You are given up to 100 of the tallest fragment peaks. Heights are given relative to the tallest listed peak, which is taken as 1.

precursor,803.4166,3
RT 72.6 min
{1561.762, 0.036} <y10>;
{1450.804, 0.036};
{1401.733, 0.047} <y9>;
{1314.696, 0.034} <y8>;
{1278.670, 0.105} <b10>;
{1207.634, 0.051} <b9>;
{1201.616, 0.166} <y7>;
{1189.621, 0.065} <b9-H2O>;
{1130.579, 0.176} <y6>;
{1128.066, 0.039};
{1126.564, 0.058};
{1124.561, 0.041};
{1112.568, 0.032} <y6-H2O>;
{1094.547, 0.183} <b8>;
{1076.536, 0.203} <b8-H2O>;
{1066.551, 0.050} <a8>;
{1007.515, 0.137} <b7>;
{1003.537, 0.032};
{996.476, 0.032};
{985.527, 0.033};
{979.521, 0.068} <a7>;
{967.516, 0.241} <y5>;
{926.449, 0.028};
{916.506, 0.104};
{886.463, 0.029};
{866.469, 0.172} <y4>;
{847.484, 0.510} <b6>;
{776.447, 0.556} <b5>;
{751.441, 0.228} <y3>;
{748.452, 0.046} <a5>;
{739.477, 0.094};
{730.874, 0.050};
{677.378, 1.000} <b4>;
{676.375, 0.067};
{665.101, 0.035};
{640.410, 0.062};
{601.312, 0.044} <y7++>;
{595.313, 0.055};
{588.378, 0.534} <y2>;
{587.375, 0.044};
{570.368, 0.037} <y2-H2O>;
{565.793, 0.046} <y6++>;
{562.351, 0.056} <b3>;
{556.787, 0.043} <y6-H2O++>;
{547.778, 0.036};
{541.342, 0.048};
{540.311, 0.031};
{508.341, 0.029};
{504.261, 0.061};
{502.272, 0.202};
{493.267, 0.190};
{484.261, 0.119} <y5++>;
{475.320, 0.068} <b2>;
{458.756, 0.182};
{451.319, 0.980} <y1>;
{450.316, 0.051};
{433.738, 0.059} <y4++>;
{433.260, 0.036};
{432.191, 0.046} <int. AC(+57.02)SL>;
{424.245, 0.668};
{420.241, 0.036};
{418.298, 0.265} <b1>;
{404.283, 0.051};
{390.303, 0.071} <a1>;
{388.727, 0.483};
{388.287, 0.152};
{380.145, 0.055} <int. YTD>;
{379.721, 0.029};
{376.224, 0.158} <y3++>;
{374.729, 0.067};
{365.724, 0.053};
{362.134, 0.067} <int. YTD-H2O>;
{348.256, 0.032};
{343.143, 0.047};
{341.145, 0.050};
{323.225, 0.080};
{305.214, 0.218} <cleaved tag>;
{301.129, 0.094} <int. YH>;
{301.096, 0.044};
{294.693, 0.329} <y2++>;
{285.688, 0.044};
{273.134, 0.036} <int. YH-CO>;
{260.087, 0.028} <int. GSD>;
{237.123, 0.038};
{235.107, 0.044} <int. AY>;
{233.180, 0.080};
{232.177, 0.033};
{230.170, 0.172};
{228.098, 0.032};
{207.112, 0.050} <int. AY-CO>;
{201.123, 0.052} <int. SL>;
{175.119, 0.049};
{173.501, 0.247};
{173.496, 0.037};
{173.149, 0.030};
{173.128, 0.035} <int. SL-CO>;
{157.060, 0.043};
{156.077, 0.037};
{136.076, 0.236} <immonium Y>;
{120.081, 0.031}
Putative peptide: (+304.21)-LGSDVAC(+57.02)SLAYTDYHK(+304.21)
Reliability: secure
Not ruled out: nothing close
Modifications: a TMTpro tag on the N-terminus, carbamidomethylation on C7 and a TMTpro tag on K16
Molecular formula: C94[13C]14H168N22[15N]4O33S
Intensity explained: 64%
Bond coverage: 15 of 15
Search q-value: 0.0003
Precursor neutral mass: 2407.228 Da

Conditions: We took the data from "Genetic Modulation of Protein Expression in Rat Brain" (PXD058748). Species: Rattus norvegicus. Recorded for this sample: material: whole brain. The peptides result from digestion with trypsin. Instrument used: Orbitrap Fusion. Fragmentation used: HCD.